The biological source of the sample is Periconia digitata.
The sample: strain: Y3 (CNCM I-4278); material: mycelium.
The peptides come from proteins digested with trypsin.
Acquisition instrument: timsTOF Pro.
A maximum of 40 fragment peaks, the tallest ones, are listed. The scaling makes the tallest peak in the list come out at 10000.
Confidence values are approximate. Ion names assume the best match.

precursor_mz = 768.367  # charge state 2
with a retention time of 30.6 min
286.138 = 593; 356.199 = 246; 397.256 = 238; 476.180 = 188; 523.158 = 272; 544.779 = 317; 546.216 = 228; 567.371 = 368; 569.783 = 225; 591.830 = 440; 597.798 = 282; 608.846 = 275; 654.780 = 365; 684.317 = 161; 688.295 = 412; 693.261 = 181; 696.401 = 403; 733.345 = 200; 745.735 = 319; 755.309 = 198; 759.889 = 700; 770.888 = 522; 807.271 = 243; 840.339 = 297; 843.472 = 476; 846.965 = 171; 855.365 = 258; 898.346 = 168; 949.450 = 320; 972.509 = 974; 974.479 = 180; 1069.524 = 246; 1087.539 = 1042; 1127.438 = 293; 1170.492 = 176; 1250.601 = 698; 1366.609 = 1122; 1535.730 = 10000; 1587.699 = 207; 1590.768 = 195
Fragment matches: y3 +LHK (397.256); y6 +EAV (696.401); y7 +F (843.472); y8 +E (972.509); y9 +D (1087.539); y10 +Y (1250.601); b3 +AVD (286.138); b6 +YDE (693.261); b7 +F (840.339); y9-H2O (1069.524); b5-H2O (546.216); parent (1535.730)
Plausible peptides: {"AVDYDEFEAVLHK": "99%"}
Modified residues: none
Molecular formula: C70H102N16O23
Theoretical neutral mass: 1534.7304 Da
Cleavages seen: 6 of 12
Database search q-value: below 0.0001
Measured neutral mass: 1534.719 Da